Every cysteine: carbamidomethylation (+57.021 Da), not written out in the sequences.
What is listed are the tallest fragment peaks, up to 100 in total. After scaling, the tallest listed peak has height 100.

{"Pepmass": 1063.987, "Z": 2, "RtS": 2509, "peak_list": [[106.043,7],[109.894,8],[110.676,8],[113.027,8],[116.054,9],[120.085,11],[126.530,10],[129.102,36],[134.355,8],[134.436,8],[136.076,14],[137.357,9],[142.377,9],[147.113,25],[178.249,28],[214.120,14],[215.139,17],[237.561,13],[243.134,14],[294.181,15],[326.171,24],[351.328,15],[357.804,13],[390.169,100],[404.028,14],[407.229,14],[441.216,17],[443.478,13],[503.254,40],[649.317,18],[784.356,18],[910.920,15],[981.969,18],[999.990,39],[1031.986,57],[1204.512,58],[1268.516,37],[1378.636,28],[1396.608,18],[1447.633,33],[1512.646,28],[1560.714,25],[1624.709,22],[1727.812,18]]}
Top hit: IEM(ox)LIDKGSFEEYDM(ox)FK (firm, 99%)
Modifications: oxidation on M3 and oxidation on M15
Elemental formula: C95H143N19O32S2
Theoretical neutral mass: 2125.9588 Da
Cleavages seen: 8 of 16
Observed mass: 2125.959 Da
Residues the ladder does not order: I1-E2, I5-D6, G8-D14
Explained peaks:
147.11  y1+
294.18  y2+
441.22  y3+
1268.52  y10+
1396.61  y11+
1624.71  y13+
243.13  b2+
390.17  b3+
503.25  b4+
129.10  y1-H2O+
784.36  y6-CH4SO+
1204.51  y10-CH4SO+
1447.63  y12-CH4SO+
1560.71  y13-CH4SO+
326.17  b3-CH4SO+
215.14  a2+
1031.99  precursor-CH4SO++
136.08  Imm-Y

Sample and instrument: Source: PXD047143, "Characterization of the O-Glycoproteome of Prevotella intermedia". The sample was obtained from Prevotella intermedia ATCC 25611 = DSM 20706. Experimental condition: strain: ATCC 25611. Peptides were produced with trypsin as the protease. These spectra were measured on Orbitrap Fusion Lumos.